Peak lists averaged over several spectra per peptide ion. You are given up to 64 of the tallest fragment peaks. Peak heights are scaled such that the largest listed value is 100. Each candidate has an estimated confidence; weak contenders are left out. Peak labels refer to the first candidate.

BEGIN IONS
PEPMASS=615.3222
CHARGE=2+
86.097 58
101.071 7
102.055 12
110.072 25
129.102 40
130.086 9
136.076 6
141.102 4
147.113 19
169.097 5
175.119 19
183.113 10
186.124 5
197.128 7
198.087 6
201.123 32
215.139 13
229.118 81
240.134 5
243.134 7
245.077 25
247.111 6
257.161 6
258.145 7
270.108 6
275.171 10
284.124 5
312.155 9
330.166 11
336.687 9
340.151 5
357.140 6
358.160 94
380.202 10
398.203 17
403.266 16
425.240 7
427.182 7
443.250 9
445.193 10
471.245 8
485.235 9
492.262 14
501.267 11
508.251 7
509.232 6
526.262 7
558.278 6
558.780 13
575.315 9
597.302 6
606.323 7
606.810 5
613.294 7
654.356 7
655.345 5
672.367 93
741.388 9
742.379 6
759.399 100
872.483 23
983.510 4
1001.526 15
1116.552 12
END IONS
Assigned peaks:
759.399: y7
358.160: b3
672.367: y6
229.118: b2
86.097: imm. L/I
129.102: y1-18
201.123: a2
245.077: int(DE)
872.483: y8
147.113: y1
398.203: int(PGDK)
403.266: y3
1001.526: y9
492.262: y9-18(2+)
558.780: y10(2+)
215.139: int(EI-28)
102.055: imm. E
1116.552: y10
330.166: a3
501.267: y9(2+)
445.193: int(DEIS)
380.202: y7(2+)
275.171: y2
741.388: y7-18
336.687: y6(2+)
575.315: y5
130.086: y1-17
443.250: a4
471.245: b4
258.145: y2-17
526.262: int(PGDKQ)
606.323: p-18(2+)
101.071: imm. Q
243.134: int(EI)
654.356: y6-18
257.161: y2-18
357.140: int(SPGD)
558.278: b5
270.108: int(PGD)
742.379: y7-17
606.810: p-17(2+)
340.151: b3-18
983.510: y9-18
Candidate: LDEISPGDKQK
Probability correct: 99%
Alternative assignments: none found
Modifications: none
Molecular formula: C52H88N14O20
Protein's organism: Escherichia coli

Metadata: Origin (species): Escherichia coli. Precursors were fragmented using HCD.